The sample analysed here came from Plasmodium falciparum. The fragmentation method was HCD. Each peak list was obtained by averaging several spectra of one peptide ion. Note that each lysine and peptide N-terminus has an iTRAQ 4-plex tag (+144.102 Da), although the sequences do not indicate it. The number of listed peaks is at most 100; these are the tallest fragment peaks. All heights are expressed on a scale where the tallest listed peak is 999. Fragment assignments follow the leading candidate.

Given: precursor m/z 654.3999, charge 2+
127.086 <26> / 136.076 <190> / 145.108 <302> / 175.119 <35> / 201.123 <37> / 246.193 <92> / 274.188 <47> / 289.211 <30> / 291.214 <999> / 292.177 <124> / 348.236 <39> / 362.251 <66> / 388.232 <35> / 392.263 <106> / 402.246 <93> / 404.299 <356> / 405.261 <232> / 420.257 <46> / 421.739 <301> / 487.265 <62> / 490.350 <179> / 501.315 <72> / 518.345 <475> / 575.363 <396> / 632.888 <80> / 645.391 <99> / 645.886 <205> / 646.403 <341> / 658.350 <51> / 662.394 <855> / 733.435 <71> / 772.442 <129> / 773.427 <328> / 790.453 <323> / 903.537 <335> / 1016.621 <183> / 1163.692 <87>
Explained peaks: {"cleaved tag": 145.11, "y1-NH3": 274.19, "y1": 291.21, "b1": 292.18, "y2": 404.30, "b2": 405.26, "a3": 490.35, "y3-NH3": 501.32, "b3": 518.35, "y4": 575.36, "precursor-H2O 2+": 645.39, "precursor-NH3 2+": 645.89, "b4": 646.40, "y5": 662.39, "b5": 733.44, "b6-H2O": 772.44, "b6-NH3": 773.43, "b6": 790.45, "y7": 903.54, "y8": 1016.62}
Assignment: FLLQSGNIK
Posterior probability: 99%
Next best: n/a
Chemical formula: C55[13C]6H102N14[15N]2O15
Monoisotopic mass: 1306.7853 Da
Explained intensity: 81%
Bonds covered: 8 of 8